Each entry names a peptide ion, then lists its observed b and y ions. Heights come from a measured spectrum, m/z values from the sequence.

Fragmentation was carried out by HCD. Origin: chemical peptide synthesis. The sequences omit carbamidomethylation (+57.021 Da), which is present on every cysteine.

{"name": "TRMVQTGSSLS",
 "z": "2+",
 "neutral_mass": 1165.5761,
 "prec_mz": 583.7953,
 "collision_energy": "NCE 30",
 "mz_array": [948.457, 616.324, 861.425, 774.393, 219.134, 488.265, 387.700, 717.371, 359.189, 1061.541, 431.216, 106.050, 551.267, 258.156, 474.732, 389.197, 308.665, 306.166, 531.274, 679.326, 450.219, 393.198],
 "intensity_array": [100, 43, 30, 25, 25, 23, 21, 19, 11, 10, 9, 9, 6, 5, 4, 4, 3, 3, 2, 2, 2, 1],
 "label": ["b9", "b5", "b8", "b7", "y2", "b4", "b7^2+", "b6", "b6^2+", "b10", "b8^2+", "y1", "y6", "b2", "b9^2+", "b3", "b5^2+", "y3", "b10^2+", "y7", "y5", "y4"]}

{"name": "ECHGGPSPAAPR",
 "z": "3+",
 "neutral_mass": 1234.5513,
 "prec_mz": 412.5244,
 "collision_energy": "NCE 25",
 "mz_array": [511.299, 256.153, 414.246, 343.209, 725.267, 541.182, 598.331, 272.172, 363.137, 411.664, 319.621, 427.139, 175.119, 484.161, 447.182, 638.235, 348.195, 473.746, 553.762, 290.081, 271.095, 136.589, 893.357, 172.108, 695.383],
 "intensity_array": [100, 90, 53, 25, 16, 14, 10, 10, 7, 5, 4, 3, 3, 3, 2, 1, 1, 1, 1, 1, 1, 1, 1, 1, 1],
 "label": ["y5", "y5^2+", "y4", "y3", "b7", "b5", "y6", "y2", "b7^2+", "b8^2+", "b6^2+", "b3", "y1", "b4", "b9^2+", "b6", "y7^2+", "y10^2+", "y11^2+", "b2", "b5^2+", "y2^2+", "b9", "y3^2+", "y7"]}

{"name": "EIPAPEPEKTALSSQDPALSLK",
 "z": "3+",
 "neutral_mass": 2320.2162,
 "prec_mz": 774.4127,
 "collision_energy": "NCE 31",
 "mz_array": [842.959, 956.007, 628.403, 1040.052, 1045.552, 743.430, 958.520, 347.229, 991.526, 243.134, 1158.636, 907.481, 1229.674, 1330.721, 871.488, 147.113, 1684.912, 260.197, 460.313, 729.912, 314.705],
 "intensity_array": [100, 96, 91, 48, 43, 21, 20, 20, 18, 17, 16, 13, 12, 11, 10, 5, 5, 4, 4, 3, 3],
 "label": ["y16^2+", "y18^2+", "y6", "y20^2+", "y10", "y7", "y9", "y3", "y19^2+", "b2", "y11", "y17^2+", "y12", "y13", "y8", "y1", "y16", "y2", "y4", "y14^2+", "y6^2+"]}

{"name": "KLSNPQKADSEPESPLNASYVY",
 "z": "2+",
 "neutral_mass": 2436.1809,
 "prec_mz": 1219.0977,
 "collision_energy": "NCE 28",
 "mz_array": [1128.561, 1079.027, 953.979, 1198.606, 997.495, 918.460, 982.532, 1239.589, 926.462, 796.468, 867.505, 1511.734, 443.261, 861.439, 1013.494, 668.373, 756.370, 1424.702, 1069.564, 329.218, 804.897, 281.150, 716.325, 540.314, 242.186],
 "intensity_array": [100, 55, 50, 41, 36, 30, 20, 18, 18, 12, 9, 9, 9, 9, 8, 7, 7, 7, 5, 4, 4, 3, 3, 2, 2],
 "label": ["b21^2+", "b20^2+", "b18^2+", "b11", "b19^2+", "b17^2+", "b9", "y11", "y8", "b7", "b8", "b14", "b4", "b16^2+", "y9", "b6", "b14^2+", "b13", "b10", "b3", "b15^2+", "y2", "y6", "b5", "b2"]}

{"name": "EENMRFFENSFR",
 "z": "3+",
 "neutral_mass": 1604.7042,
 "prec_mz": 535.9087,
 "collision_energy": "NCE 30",
 "mz_array": [674.317, 523.262, 652.305, 617.295, 551.775, 409.219, 738.838, 175.119, 799.373, 322.187, 946.442, 259.092],
 "intensity_array": [100, 78, 62, 43, 39, 30, 21, 20, 15, 11, 11, 3],
 "label": ["y10^2+", "y4", "y5", "y9^2+", "y8^2+", "y3", "y11^2+", "y1", "y6", "y2", "y7", "b2"]}

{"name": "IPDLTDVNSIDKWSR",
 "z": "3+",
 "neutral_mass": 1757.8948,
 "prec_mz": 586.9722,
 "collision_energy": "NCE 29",
 "mz_array": [823.413, 774.886, 660.831, 717.373, 691.352, 552.793, 1005.511, 610.307, 326.171, 576.325, 448.230, 891.468, 503.259, 262.151, 211.144, 1219.607, 804.436, 1104.580, 288.666, 175.119, 446.238, 1320.654, 655.330, 955.473, 346.180, 439.255, 402.722],
 "intensity_array": [100, 89, 59, 58, 28, 21, 19, 19, 16, 15, 14, 11, 8, 8, 8, 7, 6, 6, 6, 4, 4, 3, 3, 2, 1, 1, 1],
 "label": ["y14^2+", "y13^2+", "y11^2+", "y12^2+", "y5", "y9^2+", "y8", "y10^2+", "b3", "y4", "y3", "y7", "y8^2+", "y2", "b2", "y10", "y6", "y9", "y4^2+", "y1", "y7^2+", "y11", "b6", "b9", "y5^2+", "b4", "y6^2+"]}

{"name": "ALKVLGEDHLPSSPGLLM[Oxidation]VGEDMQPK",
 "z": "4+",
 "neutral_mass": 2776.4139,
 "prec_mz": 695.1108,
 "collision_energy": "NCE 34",
 "mz_array": [804.356, 751.404, 807.946, 244.166, 903.424, 864.488, 674.367, 1050.459, 1076.610, 412.292, 147.113, 482.265, 482.267, 503.265, 618.292, 747.334, 185.128, 525.376, 826.467, 963.526, 938.006, 372.224, 313.223, 845.426, 538.809, 1203.606, 1347.727, 525.733, 452.216, 630.851],
 "intensity_array": [100, 97, 70, 69, 58, 24, 22, 21, 20, 20, 20, 19, 19, 18, 13, 11, 11, 10, 9, 8, 8, 8, 7, 6, 6, 6, 5, 5, 4, 4],
 "label": ["y7", "b15^2+", "b16^2+", "y2", "y8", "b17^2+", "b13^2+", "y9", "b10", "b4", "y1", "b14^3+", "b9^2+", "y4", "y5", "y6", "b2", "b5", "b8", "b9", "b18^2+", "y3", "b3", "b24^3+", "b10^2+", "b23^2+", "b13", "y9^2+", "y8^2+", "b12^2+"]}